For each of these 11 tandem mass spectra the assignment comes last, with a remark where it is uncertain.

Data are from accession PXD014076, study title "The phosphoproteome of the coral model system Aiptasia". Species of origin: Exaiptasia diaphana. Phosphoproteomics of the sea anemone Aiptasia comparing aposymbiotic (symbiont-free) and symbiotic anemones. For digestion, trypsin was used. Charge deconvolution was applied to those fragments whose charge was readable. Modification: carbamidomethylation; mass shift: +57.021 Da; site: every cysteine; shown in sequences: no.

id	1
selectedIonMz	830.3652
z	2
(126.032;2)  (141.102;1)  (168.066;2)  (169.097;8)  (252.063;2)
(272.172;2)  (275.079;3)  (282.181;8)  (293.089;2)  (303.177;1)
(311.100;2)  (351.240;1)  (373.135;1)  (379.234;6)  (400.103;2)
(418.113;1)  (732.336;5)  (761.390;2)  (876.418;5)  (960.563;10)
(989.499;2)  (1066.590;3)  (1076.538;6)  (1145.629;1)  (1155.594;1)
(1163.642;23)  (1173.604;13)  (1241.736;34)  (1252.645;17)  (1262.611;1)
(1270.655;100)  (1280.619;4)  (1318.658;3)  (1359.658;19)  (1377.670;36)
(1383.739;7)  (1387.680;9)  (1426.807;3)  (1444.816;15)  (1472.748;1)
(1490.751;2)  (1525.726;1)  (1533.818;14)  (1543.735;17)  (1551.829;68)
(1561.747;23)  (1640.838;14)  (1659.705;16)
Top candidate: S(ph)SSELSIDSNKEQR (0.70); SSS(ph)ELSIDSNKEQR (0.15); anything else (0.15)
What each peak is (top candidate): y2+ at 303.177; b4-H3PO4+ at 373.135; y6+ at 761.390; y7+ at 876.418; y8+ at 989.499; y9+ at 1076.538; y11+ at 1318.658; y12-H2O+ at 1387.680

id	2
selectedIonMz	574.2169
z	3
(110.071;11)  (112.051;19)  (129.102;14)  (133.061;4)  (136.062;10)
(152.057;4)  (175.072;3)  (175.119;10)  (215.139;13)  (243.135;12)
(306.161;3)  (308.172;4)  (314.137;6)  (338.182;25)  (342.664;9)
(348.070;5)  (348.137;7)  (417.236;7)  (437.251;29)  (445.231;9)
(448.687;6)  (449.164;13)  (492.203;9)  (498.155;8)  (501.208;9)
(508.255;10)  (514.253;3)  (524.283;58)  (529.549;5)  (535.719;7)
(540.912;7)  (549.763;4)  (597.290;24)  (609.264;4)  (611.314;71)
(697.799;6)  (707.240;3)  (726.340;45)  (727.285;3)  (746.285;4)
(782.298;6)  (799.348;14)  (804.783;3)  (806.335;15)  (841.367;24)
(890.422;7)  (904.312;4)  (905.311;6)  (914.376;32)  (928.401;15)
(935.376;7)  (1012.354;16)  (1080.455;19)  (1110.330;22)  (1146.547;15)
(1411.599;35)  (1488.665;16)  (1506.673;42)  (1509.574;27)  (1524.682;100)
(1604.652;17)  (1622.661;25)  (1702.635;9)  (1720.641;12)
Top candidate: IGHHS(ph)T(ph)SDDSSVYR (0.98)
What each peak is: imm H at 110.071; internal SS at 175.072; y1+ at 175.119; y5++ at 306.161; b3+ at 308.172; y2+ at 338.182; b6-H3PO4++ at 348.137; a4+ at 417.236; y3+ at 437.251; b4+ at 445.231; b8-H3PO4++ at 449.164; b8++ at 498.155; b5-H3PO4+ at 514.253; y4+ at 524.283; y5+ at 611.314; y11++ at 707.240; y6+ at 726.340; b7-H3PO4+ at 782.298; y7+ at 841.367; y8+ at 928.401; b9-H3PO4+ at 1012.354; b9+ at 1110.330; y13-H3PO4+ at 1509.574; parent+ at 1720.641

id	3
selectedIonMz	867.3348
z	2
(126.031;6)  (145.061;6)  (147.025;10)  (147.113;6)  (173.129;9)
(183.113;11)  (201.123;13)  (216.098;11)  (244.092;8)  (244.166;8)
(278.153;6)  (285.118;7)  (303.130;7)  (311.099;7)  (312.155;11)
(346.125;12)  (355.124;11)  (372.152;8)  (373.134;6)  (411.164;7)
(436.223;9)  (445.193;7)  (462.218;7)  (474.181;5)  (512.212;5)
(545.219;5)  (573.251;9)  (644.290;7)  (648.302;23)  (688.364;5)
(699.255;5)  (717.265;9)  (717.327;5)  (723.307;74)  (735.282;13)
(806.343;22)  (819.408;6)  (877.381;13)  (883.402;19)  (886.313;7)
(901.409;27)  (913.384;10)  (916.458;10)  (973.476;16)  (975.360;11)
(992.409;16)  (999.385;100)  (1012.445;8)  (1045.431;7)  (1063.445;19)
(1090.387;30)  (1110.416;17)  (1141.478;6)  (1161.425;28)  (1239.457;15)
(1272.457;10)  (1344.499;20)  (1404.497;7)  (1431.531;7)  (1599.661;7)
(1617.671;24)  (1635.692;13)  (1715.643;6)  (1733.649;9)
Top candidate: SGASSSEEPSS(ph)PDSAMK (0.95)
What each peak is: b2+ at 145.061; y1+ at 147.113; b3+ at 216.098; y2+ at 278.153; b4-H2O+ at 285.118; b4+ at 303.130; internal SEE at 346.125; b5-H2O+ at 372.152; y4+ at 436.223; y6+ at 648.302; b8-H2O+ at 717.265; y7-H3PO4+ at 717.327; b8+ at 735.282; y9-H3PO4+ at 901.409; y9+ at 999.385; y10-H2O+ at 1110.416; y11-H2O+ at 1239.457; y12+ at 1344.499; y13+ at 1431.531; parent+ at 1733.649

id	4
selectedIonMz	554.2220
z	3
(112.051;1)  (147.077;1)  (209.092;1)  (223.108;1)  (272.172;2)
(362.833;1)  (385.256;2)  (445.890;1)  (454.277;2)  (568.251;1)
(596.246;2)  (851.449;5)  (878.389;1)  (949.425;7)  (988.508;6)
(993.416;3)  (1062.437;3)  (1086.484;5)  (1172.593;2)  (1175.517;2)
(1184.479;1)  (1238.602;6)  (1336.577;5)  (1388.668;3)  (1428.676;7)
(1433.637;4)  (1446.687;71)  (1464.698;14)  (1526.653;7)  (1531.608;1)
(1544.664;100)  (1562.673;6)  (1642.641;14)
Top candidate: EPSYHGS(ph)RDS(ph)LPR (0.80); EPS(ph)YHGSRDS(ph)LPR (0.10)
What each peak is (top candidate): b2-H2O+ at 209.092; y2+ at 272.172; y3+ at 385.256; y4-H3PO4+ at 454.277; b5-H2O+ at 596.246; y8-H3PO4+ at 949.425; y9-H3PO4+ at 1086.484; y9+ at 1184.479; y11-H3PO4+ at 1336.577; y12-H3PO4+ at 1433.637; y12+ at 1531.608

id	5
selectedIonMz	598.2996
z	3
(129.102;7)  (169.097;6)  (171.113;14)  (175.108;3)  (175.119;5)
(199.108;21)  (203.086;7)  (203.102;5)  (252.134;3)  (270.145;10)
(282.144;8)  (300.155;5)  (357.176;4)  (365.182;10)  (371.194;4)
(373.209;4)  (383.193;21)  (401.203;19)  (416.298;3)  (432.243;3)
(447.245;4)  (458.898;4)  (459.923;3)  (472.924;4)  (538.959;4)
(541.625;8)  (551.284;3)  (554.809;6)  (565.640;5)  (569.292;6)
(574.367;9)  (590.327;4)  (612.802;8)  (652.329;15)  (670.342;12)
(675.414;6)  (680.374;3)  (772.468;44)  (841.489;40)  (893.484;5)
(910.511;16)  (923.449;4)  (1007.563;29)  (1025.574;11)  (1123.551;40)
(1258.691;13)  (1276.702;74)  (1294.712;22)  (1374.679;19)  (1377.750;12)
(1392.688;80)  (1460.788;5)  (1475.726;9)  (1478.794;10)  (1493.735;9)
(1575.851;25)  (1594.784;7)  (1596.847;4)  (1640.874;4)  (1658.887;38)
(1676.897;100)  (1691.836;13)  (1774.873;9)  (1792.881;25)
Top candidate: TPTTPATPSS(ph)PTGTLKR (0.98)
What each peak is: internal PA at 169.097; a2+ at 171.113; internal TT-CO at 175.108; y1+ at 175.119; b2+ at 199.108; internal TT at 203.102; internal TPA-H2O at 252.134; internal TPA at 270.145; b3-H2O+ at 282.144; b3+ at 300.155; internal ATPS at 357.176; internal TTPA at 371.194; a4+ at 373.209; b4-H2O+ at 383.193; b4+ at 401.203; y3+ at 416.298; b6-H2O+ at 551.284; parent-H3PO4+++ at 565.640; b6+ at 569.292; y5+ at 574.367; y11++ at 612.802; b7-H2O+ at 652.329; b7+ at 670.342; y6+ at 675.414; y7+ at 772.468; y8-H3PO4+ at 841.489; b10-H3PO4+ at 923.449; y10-H3PO4+ at 1025.574; y10+ at 1123.551; y13-H3PO4+ at 1294.712; y13-H2O+ at 1374.679; y13+ at 1392.688; y14-H2O+ at 1475.726; y14+ at 1493.735; y15+ at 1594.784; y16+ at 1691.836; parent+ at 1792.881

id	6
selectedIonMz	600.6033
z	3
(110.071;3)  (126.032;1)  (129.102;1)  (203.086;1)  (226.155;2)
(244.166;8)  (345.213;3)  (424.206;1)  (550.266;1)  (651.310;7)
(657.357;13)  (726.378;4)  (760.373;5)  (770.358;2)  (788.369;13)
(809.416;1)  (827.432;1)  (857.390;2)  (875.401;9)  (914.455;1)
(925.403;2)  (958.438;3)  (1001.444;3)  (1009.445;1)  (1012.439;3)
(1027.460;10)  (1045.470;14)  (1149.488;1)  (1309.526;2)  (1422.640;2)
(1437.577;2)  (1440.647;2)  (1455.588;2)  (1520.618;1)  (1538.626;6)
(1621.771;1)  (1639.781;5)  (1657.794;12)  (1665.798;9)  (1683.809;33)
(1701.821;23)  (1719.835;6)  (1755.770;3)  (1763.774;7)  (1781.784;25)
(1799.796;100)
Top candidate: RYETTHSTS(ph)PSQTPK (0.95)
What each peak is: imm H at 110.071; y1-H2O+ at 129.102; y2-H2O+ at 226.155; y2+ at 244.166; y3+ at 345.213; b4+ at 550.266; b5+ at 651.310; y6+ at 657.357; y7-H3PO4+ at 726.378; a6+ at 760.373; b6-H2O+ at 770.358; b6+ at 788.369; y8-H3PO4+ at 827.432; b7-H2O+ at 857.390; b7+ at 875.401; y9-H3PO4+ at 914.455; y8+ at 925.403; b8-H2O+ at 958.438; y9+ at 1012.439; b9-H3PO4+ at 1045.470; y10+ at 1149.488; b11-H2O+ at 1309.526; b12-H2O+ at 1437.577; b12+ at 1455.588; b13-H2O+ at 1538.626; parent+ at 1799.796

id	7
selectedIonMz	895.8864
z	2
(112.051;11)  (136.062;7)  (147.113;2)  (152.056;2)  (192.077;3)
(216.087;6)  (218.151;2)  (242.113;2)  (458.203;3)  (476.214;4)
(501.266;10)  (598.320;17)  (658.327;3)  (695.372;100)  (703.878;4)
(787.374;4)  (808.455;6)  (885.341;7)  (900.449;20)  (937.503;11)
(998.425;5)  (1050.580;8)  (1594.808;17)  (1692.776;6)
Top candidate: TS(ph)ASFS(ph)IELPPPGEAK (0.35); TSAS(ph)FS(ph)IELPPPGEAK (0.30); T(ph)SASFS(ph)IELPPPGEAK (0.25)
What each peak is (top candidate): y1+ at 147.113; y2+ at 218.151; b3-H3PO4+ at 242.113; b5-H3PO4+ at 476.214; y5+ at 501.266; y6+ at 598.320; y7+ at 695.372; y8+ at 808.455; b8-H3PO4+ at 885.341; y9+ at 937.503; b9-H3PO4+ at 998.425; y10+ at 1050.580

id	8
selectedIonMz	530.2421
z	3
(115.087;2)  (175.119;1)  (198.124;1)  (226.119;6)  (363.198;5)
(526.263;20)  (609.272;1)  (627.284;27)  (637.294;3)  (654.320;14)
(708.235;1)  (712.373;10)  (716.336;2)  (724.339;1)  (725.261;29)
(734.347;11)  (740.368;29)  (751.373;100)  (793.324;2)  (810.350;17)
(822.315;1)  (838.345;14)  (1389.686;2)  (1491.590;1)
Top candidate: TGS(ph)RQDIPQYSTR (0.65); T(ph)GSRQDIPQYSTR (0.35)
What each peak is (top candidate): y1+ at 175.119; internal PQ-CO at 198.124; internal PQ at 226.119; y3+ at 363.198; y4+ at 526.263; b6-H3PO4+ at 627.284; y5-NH3+ at 637.294; y5+ at 654.320; b6-NH3+ at 708.235; b6+ at 725.261; y6-NH3+ at 734.347; b7-H3PO4+ at 740.368; y6+ at 751.373; a7+ at 810.350; b7+ at 838.345; y12-H3PO4+ at 1389.686

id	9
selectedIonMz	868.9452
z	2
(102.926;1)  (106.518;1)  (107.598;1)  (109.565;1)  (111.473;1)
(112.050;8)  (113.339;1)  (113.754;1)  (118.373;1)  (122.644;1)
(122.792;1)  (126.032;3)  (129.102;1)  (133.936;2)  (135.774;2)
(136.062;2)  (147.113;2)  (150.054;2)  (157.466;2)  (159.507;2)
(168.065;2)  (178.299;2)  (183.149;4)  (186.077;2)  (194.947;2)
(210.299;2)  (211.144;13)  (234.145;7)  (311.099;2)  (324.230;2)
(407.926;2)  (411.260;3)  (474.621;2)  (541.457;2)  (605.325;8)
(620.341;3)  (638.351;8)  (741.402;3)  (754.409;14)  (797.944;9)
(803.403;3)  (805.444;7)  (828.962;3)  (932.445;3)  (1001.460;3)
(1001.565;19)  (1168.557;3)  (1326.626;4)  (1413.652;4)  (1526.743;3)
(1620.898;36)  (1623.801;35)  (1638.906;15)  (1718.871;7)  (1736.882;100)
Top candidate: IPLSGTS(ph)PVSLGQSVSK (0.95)
What each peak is: y1-H2O+ at 129.102; y1+ at 147.113; a2+ at 183.149; b2+ at 211.144; y2+ at 234.145; b3+ at 324.230; b4+ at 411.260; y6+ at 605.325; b7-H3PO4+ at 638.351; y16-H2O++ at 803.403; y8+ at 805.444; b9+ at 932.445; b10-H2O+ at 1001.460; y10+ at 1001.565; y11+ at 1168.557; y13+ at 1326.626; y14+ at 1413.652; y15+ at 1526.743; y16+ at 1623.801; parent+ at 1736.882

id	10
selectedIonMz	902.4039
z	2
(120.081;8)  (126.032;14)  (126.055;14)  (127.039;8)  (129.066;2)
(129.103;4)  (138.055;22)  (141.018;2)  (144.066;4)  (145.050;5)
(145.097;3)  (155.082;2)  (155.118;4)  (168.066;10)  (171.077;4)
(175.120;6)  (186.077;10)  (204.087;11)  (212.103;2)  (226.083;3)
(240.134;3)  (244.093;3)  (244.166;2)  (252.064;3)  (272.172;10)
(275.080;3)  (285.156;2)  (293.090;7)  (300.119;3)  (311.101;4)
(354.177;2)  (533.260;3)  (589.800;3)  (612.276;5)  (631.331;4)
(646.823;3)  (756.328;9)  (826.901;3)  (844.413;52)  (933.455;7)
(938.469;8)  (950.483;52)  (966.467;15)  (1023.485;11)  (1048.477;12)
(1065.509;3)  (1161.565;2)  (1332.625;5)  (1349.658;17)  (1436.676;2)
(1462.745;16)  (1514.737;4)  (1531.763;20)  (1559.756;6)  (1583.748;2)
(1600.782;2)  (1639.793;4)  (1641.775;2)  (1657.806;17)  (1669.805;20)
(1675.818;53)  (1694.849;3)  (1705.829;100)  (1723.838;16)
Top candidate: SSS(ph)IGNIDSSQGYRPR (0.45); S(ph)SSIGNIDSSQGYRPR (0.40); SS(ph)SIGNIDSSQGYRPR (0.10)
What each peak is (top candidate): y1+ at 175.120; b3-H3PO4+ at 244.093; y2+ at 272.172; internal IGN at 285.156; y9++ at 533.260; y10++ at 589.800; y5-NH3+ at 631.331; y11++ at 646.823; y8-NH3+ at 933.455; y8+ at 950.483; y9-NH3+ at 1048.477; y9+ at 1065.509; y10-NH3+ at 1161.565; y12-NH3+ at 1332.625; y12+ at 1349.658; y13+ at 1462.745; y14-H3PO4+ at 1531.763

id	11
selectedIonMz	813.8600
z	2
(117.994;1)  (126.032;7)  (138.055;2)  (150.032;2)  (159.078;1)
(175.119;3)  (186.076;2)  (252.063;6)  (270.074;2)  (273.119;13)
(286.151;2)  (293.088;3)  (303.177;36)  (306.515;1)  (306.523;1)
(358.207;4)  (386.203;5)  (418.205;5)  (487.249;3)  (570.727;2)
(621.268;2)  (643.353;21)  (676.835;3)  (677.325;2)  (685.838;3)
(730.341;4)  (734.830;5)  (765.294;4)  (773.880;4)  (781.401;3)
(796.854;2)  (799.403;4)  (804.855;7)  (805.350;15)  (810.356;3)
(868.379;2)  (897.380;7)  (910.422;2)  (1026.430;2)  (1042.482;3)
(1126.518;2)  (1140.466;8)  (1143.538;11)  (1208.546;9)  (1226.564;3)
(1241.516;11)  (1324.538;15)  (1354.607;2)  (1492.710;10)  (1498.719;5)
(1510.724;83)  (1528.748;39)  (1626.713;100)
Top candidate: SANLTNESS(ph)PKDQR (0.98)
What each peak is: b2+ at 159.078; y1+ at 175.119; b3+ at 273.119; y2-NH3+ at 286.151; y2+ at 303.177; a4+ at 358.207; b4+ at 386.203; y3+ at 418.205; b5+ at 487.249; y9++ at 570.727; y10++ at 621.268; y5+ at 643.353; y12-H3PO4++ at 685.838; b7+ at 730.341; y12++ at 734.830; y7-H3PO4+ at 799.403; parent-H2O++ at 804.855; parent-NH3++ at 805.350; y6+ at 810.356; y7+ at 897.380; y8+ at 1026.430; y9-H3PO4+ at 1042.482; y9+ at 1140.466; y10-H3PO4+ at 1143.538; b12-H3PO4+ at 1226.564; y10+ at 1241.516; b12+ at 1324.538; y11+ at 1354.607; parent+ at 1626.713